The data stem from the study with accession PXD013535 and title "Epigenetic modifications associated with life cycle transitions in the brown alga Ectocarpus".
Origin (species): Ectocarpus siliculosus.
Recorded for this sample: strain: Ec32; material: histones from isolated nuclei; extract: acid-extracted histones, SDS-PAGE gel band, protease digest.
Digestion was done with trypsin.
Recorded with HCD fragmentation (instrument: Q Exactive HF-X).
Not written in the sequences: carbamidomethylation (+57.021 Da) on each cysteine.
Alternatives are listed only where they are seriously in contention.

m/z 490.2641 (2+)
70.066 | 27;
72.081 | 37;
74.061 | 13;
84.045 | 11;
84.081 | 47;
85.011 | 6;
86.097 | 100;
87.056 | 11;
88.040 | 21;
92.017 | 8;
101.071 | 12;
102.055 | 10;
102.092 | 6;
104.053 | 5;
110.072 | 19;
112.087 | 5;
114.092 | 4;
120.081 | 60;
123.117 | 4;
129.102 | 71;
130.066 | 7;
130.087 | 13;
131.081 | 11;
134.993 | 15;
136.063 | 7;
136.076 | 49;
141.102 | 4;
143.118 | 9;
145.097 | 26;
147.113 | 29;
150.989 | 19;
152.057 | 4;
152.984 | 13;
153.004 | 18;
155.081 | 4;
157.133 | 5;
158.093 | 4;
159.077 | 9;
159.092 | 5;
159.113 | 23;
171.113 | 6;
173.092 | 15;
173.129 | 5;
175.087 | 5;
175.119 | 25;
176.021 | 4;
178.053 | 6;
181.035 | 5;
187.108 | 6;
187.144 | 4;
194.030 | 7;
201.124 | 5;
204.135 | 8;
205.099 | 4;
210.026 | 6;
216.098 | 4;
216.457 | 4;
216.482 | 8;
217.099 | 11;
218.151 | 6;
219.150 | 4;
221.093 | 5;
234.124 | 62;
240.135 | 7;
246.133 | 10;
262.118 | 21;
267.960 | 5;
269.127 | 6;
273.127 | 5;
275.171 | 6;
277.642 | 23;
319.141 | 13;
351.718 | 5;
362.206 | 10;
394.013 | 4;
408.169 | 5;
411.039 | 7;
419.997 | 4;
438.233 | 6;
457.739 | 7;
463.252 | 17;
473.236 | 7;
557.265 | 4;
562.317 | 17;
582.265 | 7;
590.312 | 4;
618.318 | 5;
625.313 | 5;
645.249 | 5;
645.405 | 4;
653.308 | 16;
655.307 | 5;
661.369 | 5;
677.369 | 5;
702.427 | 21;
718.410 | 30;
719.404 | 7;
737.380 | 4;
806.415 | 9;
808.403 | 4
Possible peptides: {"NFGVVTSAGK": 0.99}
Modified residues: none
Formula: C43H70N12O14
Calculated mass: 978.5134 Da
Error: +0.2 ppm
Intensity explained: 37%
Backbone bonds with an ion: 8 of 9
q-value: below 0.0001
Precursor neutral mass: 978.514 Da
Stretches of unproven order: N1-F2
Annotated peaks:
147.113 y1
204.135 y2
275.171 y3
362.206 y4
463.252 y5
562.317 y6
718.410 y8
262.118 b2
319.141 b3
129.102 y1-H2O
130.087 y1-NH3
187.108 y2-NH3
87.056 a1
234.124 a2
216.098 internal-SAG
72.081 imm V
74.061 imm T
84.081 imm K-NH3
120.081 imm F